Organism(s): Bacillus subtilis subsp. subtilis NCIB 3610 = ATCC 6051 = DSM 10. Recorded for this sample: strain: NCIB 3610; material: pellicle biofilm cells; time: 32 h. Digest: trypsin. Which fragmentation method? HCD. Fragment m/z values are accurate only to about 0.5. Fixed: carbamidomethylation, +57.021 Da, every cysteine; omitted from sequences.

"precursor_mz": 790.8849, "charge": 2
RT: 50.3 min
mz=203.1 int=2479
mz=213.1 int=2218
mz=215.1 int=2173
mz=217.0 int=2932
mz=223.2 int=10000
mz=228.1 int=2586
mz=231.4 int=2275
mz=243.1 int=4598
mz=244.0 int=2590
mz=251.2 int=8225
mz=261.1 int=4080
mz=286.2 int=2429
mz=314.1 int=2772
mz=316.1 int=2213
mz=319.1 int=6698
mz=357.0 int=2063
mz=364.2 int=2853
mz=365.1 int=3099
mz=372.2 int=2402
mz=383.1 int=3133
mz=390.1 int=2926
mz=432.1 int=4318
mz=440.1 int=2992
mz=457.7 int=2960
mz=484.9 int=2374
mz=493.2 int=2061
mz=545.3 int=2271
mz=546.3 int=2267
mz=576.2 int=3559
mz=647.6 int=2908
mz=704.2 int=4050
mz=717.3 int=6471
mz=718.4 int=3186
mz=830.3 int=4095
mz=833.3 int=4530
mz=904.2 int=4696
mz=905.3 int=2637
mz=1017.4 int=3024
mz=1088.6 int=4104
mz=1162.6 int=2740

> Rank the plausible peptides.
SYLEALAEGAWENK - confident

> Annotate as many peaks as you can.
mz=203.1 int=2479 [n/a]
mz=213.1 int=2218 [n/a]
mz=215.1 int=2173 [n/a]
mz=217.0 int=2932 [n/a]
mz=223.2 int=10000 [a2]
mz=228.1 int=2586 [n/a]
mz=231.4 int=2275 [n/a]
mz=243.1 int=4598 [y2-H2O]
mz=244.0 int=2590 [n/a]
mz=251.2 int=8225 [b2]
mz=261.1 int=4080 [y2]
mz=286.2 int=2429 [n/a]
mz=314.1 int=2772 [n/a]
mz=316.1 int=2213 [n/a]
mz=319.1 int=6698 [n/a]
mz=357.0 int=2063 [n/a]
mz=364.2 int=2853 [b3]
mz=365.1 int=3099 [n/a]
mz=372.2 int=2402 [y3-H2O]
mz=383.1 int=3133 [n/a]
mz=390.1 int=2926 [y3]
mz=432.1 int=4318 [n/a]
mz=440.1 int=2992 [n/a]
mz=457.7 int=2960 [n/a]
mz=484.9 int=2374 [n/a]
mz=493.2 int=2061 [b4]
mz=545.3 int=2271 [n/a]
mz=546.3 int=2267 [n/a]
mz=576.2 int=3559 [y4]
mz=647.6 int=2908 [n/a]
mz=704.2 int=4050 [y6]
mz=717.3 int=6471 [n/a]
mz=718.4 int=3186 [n/a]
mz=830.3 int=4095 [n/a]
mz=833.3 int=4530 [y7]
mz=904.2 int=4696 [y8]
mz=905.3 int=2637 [y8 isotope]
mz=1017.4 int=3024 [y9]
mz=1088.6 int=4104 [y10]
mz=1162.6 int=2740 [n/a]